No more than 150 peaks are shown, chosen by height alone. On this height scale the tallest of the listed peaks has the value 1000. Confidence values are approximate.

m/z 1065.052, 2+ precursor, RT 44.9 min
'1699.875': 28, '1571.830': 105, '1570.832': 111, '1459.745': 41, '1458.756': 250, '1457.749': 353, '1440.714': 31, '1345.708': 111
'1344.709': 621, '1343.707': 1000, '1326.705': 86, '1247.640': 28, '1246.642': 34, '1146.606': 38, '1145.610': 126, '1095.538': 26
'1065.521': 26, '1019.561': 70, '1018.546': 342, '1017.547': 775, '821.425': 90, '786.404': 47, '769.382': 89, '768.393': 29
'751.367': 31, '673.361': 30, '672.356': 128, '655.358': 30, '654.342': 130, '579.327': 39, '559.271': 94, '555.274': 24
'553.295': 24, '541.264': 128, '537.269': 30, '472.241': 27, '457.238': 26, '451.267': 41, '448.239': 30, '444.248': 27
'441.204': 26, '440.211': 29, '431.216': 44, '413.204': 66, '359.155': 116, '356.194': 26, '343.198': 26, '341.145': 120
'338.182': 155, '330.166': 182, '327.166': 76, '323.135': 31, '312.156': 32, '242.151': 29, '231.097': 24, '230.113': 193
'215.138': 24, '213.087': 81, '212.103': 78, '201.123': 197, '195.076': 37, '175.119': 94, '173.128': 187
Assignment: TVETQLNPTQPVNQQIYR
Probability correct: 99%
Modifications: none
Molecular formula: C92H149N27O31
Calculated mass: 2128.0913 Da
Source protein: Uncharacterized HTH-type transcriptional regulator YdfH (ydfH, P0ACM3)
Protein positions: 2-19
Organism: Escherichia coli
Observed mass: 2128.089 Da
Stretches of unproven order: T1-V2, P11-V12, N13-Q14
Peak labels: 173.128: a2, 175.119: y1, 201.123: b2, 212.103: internal-NP, 213.087: internal-ET-18, 230.113: internal-TQ, 231.097: internal-ET, 242.151: internal-QL, 312.156: b3-18, 327.166: internal-PTQ, 330.166: b3, 338.182: y2, 341.145: internal-ETQ-18, 343.198: internal-TQL, 356.194: internal-QLN, 359.155: internal-ETQ, 413.204: b4-18, 431.216: b4, 451.267: y3, 457.238: internal-TQLN, 472.241: internal-ETQL, 541.264: b5-18, 559.271: b5, 579.327: y4, 654.342: b6-18, 672.356: b6, 673.361: b6+i, 768.393: b7-18, 786.404: b7, 821.425: y6, 1017.547: y8, 1018.546: y8+i, 1095.538: b10-17, 1145.610: y9, 1146.606: y9+i, 1246.642: y10, 1247.640: y10+i, 1343.707: y11, 1344.709: y11+i, 1345.708: y11+2i, 1440.714: y12-17, 1457.749: y12, 1458.756: y12+i, 1570.832: y13, 1571.830: y13+i

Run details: The sample was sourced from Escherichia coli. Conditions of this sample: run type: fraction series; material: cells; pool: peptides of all growth temperatures (37°C and 42°C); extract: high pH reversed-phase peptide fraction. Enzyme used for proteolysis: trypsin. Analysis was carried out on Q Exactive.